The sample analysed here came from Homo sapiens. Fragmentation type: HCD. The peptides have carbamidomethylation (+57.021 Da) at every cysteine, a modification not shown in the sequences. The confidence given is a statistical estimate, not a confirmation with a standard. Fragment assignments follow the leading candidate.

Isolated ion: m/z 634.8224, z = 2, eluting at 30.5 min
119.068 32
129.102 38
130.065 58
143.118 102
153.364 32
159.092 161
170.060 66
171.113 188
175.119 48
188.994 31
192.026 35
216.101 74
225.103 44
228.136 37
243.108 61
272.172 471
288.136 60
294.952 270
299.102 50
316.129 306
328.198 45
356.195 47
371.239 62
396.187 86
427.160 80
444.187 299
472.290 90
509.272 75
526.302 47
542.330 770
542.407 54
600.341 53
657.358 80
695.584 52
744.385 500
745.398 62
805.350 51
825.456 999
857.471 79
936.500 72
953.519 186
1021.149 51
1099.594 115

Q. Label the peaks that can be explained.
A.
mz,ion
175.119,y1 +R
272.172,y2 +P
371.239,y3 +V
472.290,y4 +T
600.341,y5 +Q
825.456,y7 +PQ
953.519,y8 +Q
316.129,b2 +WE
444.187,b3 +Q
356.195,y6-NH3^2+
936.500,y8-NH3
427.160,b3-NH3
288.136,a2
159.092,Imm-W

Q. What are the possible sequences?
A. WEQPQQTVPR [almost certain, 99%]

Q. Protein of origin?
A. Odontogenic ameloblast-associated protein (ODAM, A1E959), residues 154 to 163.